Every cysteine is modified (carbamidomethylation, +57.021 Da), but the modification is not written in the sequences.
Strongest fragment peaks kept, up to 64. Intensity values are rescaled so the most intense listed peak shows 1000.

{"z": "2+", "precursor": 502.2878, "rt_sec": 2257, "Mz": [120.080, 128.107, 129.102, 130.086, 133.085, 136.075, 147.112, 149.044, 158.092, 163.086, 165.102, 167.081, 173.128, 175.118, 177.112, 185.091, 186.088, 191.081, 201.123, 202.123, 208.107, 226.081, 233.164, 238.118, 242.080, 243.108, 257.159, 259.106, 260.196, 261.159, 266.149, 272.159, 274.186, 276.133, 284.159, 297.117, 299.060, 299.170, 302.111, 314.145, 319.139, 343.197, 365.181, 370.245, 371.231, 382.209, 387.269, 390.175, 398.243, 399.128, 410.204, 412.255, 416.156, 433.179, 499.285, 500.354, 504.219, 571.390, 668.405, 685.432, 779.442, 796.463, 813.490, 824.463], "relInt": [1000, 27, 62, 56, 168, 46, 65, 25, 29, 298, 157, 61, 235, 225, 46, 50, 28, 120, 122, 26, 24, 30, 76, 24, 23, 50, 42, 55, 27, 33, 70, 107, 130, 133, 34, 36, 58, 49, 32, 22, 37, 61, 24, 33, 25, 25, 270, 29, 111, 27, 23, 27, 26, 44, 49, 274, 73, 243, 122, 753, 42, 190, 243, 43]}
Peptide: (+43.01)-FQNALLVR [45%]; or (+43.01)-FQNALIVR [45%]
Measured neutral mass: 1002.561 Da
Interpreted peaks under the best match:
  120.080 F immonium
  158.092 y1-NH3
  163.086 a1
  175.118 y1
  186.088 int(NA)
  191.081 b1
  243.108 int(QN)
  257.159 y2-NH3
  274.186 y2
  299.170 int(NAL)
  302.111 b2-NH3
  314.145 int(QNA)
  319.139 b2
  370.245 y3-NH3
  387.269 y3
  412.255 int(NALL)
  416.156 b3-NH3
  433.179 b3
  500.354 y4
  504.219 b4
  571.390 y5
  668.405 y6-NH3
  685.432 y6
  796.463 y7-NH3
  813.490 y7

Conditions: The sample originates from Homo sapiens. Serum diluted in 8 M urea, reduced (DTT), alkylated (IAA), trypsin digested, SepPak desalted; 500 ng on EASY-nLC 1200 with 40 cm C18 column, Q Exactive HF, data-dependent top-15 HCD. Proteolysis: trypsin. The measurements used Q Exactive HF as the mass spectrometer and HCD for fragmentation.